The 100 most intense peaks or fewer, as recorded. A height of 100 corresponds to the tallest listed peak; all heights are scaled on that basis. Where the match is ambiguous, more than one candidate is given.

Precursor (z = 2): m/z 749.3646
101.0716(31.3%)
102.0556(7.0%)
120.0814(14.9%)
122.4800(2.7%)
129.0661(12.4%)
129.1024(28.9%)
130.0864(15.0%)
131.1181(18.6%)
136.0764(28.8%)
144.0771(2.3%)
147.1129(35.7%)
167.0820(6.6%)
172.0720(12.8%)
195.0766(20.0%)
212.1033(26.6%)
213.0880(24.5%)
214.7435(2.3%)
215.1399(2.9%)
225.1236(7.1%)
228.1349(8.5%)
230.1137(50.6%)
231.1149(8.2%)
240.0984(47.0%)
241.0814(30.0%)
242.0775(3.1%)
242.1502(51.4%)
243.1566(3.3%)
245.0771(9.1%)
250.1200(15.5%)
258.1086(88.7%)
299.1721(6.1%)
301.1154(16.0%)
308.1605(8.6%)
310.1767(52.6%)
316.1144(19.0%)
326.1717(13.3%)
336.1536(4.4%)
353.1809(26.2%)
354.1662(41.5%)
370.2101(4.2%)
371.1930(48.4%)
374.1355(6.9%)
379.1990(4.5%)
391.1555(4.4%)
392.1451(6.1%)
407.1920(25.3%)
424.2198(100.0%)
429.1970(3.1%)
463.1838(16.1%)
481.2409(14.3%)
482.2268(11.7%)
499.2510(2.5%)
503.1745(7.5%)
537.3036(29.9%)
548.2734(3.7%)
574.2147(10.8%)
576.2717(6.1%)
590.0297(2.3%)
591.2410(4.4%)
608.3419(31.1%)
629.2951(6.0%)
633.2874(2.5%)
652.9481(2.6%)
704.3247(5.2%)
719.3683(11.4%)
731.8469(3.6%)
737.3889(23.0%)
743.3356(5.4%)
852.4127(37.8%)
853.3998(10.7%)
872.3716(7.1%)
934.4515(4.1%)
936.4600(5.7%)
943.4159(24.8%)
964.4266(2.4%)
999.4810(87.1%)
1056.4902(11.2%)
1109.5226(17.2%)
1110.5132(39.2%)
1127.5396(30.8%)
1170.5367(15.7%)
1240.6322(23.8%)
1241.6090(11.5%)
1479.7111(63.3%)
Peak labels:
m/z 147.11: y1
m/z 310.18: y2
m/z 424.22: y3
m/z 537.30: y4
m/z 608.34: y5
m/z 737.39: y6
m/z 852.41: y7
m/z 999.48: y8
m/z 1127.54: y9
m/z 1240.63: y10
m/z 258.11: b2
m/z 371.19: b3
m/z 499.25: b4
m/z 129.10: y1-H2O
m/z 130.09: y1-NH3
m/z 407.19: y3-NH3
m/z 719.37: y6-H2O
m/z 1109.52: y9-H2O
m/z 1110.51: y9-NH3
m/z 240.10: b2-H2O
m/z 241.08: b2-NH3
m/z 353.18: b3-H2O
m/z 354.17: b3-NH3
m/z 481.24: b4-H2O
m/z 482.23: b4-NH3
m/z 629.30: b5-NH3
m/z 743.34: b6-H2O
m/z 943.42: b8-H2O
m/z 1170.54: b10-H2O
m/z 101.07: a1
m/z 230.11: a2
m/z 228.13: int. IN
m/z 242.15: int. LQ
m/z 245.08: int. DE
m/z 299.17: int. AIN
m/z 316.11: int. DEA
m/z 374.14: int. FDE-H2O
m/z 392.15: int. FDE
m/z 429.20: int. DEAI
m/z 463.18: int. FDEA
m/z 102.06: immonium E
m/z 120.08: immonium F
m/z 136.08: immonium Y
m/z 231.11: a2 M+1
Hits: {"QELQFDEAINYK": "99%"}
Mods: none; Calculated monoisotopic mass: 1496.7147 Da; Intensity explained: 76%; Bonds covered: 10 of 11; From protein: Putative NADP-dependent oxidoreductase YfmJ (yfmJ, O34812); Residues: 188-199; Observed mass: 1496.715 Da; Order not fixed by the main ion series: Q1-E2

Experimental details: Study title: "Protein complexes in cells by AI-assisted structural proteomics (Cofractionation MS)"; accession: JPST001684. Organism of origin: Bacillus subtilis subsp. subtilis str. 168. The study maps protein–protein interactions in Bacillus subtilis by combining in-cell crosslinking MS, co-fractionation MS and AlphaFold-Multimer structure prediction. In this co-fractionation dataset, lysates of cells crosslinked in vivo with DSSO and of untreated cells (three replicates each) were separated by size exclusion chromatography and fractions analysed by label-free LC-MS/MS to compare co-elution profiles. Sample conditions: strain: 168. enzyme=trypsin. These spectra were measured on Q Exactive.